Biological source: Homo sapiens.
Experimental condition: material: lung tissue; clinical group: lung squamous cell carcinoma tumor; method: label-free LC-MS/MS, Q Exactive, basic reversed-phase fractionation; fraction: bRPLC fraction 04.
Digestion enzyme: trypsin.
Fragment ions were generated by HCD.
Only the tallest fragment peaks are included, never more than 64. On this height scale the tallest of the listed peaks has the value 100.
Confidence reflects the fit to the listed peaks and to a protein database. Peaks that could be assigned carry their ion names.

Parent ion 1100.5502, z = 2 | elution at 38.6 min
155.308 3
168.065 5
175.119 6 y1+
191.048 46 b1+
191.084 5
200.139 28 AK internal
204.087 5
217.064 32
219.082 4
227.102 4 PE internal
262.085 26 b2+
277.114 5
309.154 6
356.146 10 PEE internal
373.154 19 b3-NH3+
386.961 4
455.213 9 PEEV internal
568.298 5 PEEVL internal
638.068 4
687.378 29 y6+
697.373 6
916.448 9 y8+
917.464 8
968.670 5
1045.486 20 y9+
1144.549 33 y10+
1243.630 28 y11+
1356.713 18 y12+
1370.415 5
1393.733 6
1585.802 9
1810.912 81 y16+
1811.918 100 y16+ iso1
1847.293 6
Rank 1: (carb)-M(ox)AKPEEVLVVENDQGEVVR (99%)
Modified residues: carbamylation on the N-terminus and oxidation on M1
Calculated mass: 2199.0841 Da
Precursor mass error: +0.8 ppm
Share of listed intensity explained: 80%
Protein match: Exportin-1 (XPO1, O14980)
Neutral mass: 2199.086 Da